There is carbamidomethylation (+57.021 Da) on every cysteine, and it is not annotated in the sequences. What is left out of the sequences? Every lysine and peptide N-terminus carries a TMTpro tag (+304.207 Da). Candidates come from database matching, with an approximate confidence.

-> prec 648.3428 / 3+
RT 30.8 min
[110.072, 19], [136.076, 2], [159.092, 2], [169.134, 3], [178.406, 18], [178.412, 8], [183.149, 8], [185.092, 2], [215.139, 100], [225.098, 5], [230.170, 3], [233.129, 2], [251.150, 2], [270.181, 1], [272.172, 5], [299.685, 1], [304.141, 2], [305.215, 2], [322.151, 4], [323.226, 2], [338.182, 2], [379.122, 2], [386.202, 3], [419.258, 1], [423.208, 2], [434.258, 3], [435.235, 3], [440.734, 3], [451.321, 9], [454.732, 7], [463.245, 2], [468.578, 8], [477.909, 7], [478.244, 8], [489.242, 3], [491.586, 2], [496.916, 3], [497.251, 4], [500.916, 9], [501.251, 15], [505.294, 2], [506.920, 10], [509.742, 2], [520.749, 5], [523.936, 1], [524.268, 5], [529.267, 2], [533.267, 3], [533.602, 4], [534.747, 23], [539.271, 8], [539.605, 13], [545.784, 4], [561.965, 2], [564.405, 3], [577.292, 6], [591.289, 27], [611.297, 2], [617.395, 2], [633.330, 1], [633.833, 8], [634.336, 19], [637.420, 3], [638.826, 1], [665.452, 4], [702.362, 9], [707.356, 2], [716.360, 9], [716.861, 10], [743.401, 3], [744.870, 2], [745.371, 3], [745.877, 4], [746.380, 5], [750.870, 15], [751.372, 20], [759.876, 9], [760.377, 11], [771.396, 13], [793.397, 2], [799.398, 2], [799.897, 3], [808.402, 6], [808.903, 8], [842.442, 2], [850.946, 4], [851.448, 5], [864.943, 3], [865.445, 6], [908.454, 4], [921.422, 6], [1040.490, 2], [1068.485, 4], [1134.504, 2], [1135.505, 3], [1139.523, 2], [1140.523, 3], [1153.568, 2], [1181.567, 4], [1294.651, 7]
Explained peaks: 215.139: y_2, 434.258: b_1, 505.294: b_2, 634.336: b_3, 771.396: b_4, 386.202: b_4++, 908.454: b_5, 454.732: b_5++, 1068.485: b_6, 534.747: b_6++, 1181.567: b_7, 591.289: b_7++, 1294.651: b_8, 716.360: b_9++, 759.876: b_10++, 808.402: b_11++, 864.943: b_12++, 746.380: y_13-H2O++, 638.826: b_8-H2O++, 707.356: b_9-H2O++, 750.870: b_10-H2O++, 799.398: b_11-H2O++, 743.401: a_4, 1040.490: a_6, 1153.568: a_7, 185.092: int. SP, 225.098: int. HS, 251.150: int. LH, 304.141: int. HSP-H2O, 322.151: int. HSP, 338.182: int. LHS, 435.235: int. LHSP, 524.268: int. HCLL, 110.072: imm. H, 305.215: whole tag, 716.861: b_9++ 13C, 751.372: b_10-H2O++ 13C, 760.377: b_10++ 13C, 799.897: b_11-H2O++ 13C, 808.903: b_11++ 13C
Rank 1: EAEHHCLLHSPIPV (firm, 99%)
Share of listed intensity explained: 58% | Bonds covered: 12 of 13 | Protein match: Palmitoyl-protein thioesterase ABHD10, mitochondrial (ABHD10, Q9NUJ1) | Location: 224-237 | Taxon: Homo sapiens | Neutral mass: 1942.007 Da | Peptide ends: one end was not made by the enzyme | Order taken from the database: P13-V14

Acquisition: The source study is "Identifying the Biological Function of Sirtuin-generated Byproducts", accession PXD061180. Species sampled: Homo sapiens. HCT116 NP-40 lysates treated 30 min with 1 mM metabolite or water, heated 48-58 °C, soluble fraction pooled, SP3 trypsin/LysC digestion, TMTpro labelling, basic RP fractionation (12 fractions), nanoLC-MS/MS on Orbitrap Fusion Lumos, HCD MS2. Recorded for this sample: strain: HCT116; material: cell lysate; extract: soluble fraction after 48-58 °C heat gradient; multiplexed treatments: water control, O-acetyl-ADP-ribose, ADP-ribose, nicotinamide, NAD, AMP (1 mM each). Digestion of the proteins employed trypsin. Fragmentation was carried out by HCD, with Orbitrap Fusion Lumos as the instrument.